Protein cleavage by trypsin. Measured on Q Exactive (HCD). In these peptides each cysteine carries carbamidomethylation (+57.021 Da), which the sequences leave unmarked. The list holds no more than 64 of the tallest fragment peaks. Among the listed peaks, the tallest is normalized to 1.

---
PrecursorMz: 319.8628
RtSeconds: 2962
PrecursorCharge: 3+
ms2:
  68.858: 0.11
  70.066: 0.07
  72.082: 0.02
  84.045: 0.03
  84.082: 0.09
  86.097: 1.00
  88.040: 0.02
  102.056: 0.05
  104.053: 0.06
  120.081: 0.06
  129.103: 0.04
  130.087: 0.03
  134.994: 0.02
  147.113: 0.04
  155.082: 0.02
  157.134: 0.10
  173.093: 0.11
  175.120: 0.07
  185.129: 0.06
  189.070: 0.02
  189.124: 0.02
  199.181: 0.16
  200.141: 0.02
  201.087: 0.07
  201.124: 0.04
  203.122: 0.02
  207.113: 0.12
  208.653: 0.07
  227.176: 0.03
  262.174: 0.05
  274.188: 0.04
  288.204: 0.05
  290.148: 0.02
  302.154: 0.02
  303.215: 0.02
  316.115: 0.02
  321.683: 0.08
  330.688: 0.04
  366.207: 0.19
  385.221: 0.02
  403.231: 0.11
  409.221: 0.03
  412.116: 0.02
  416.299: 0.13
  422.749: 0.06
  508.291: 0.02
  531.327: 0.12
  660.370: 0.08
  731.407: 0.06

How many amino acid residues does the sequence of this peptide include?
Length: 8 residues.

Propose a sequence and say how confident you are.
LLAQ[Deamidated]DIRK (prob. 99%)

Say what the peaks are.
y(1) = 147.11, y(2) = 303.22, y(3) = 416.30, y(3)++ = 208.65, y(4) = 531.33, y(5) = 660.37, y(5)++ = 330.69, y(6) = 731.41, y(6)++ = 366.21, y(7)++ = 422.75, b(2) = 227.18, y(1)-H2O = 129.10, y(1)-NH3 = 130.09, y(3)-NH3++ = 200.14, y(5)-H2O++ = 321.68, a(2) = 199.18, int(LA-CO) = 157.13, int(AQ[Deamidated]-CO) = 173.09, int(LA) = 185.13, int(AQ[Deamidated]) = 201.09, int(AQ[Deamidated]D) = 316.12, int(DIR) = 385.22, Imm-K-NH3 = 84.08, Imm-L/I = 86.10, Imm-D = 88.04

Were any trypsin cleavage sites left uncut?
missed=1; after R7.

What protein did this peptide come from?
Epoxide hydrolase 1 (Ephx1, Q9D379), residues 440 to 447.

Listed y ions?
y1, y2, y3, y4, y5, y6 and y7.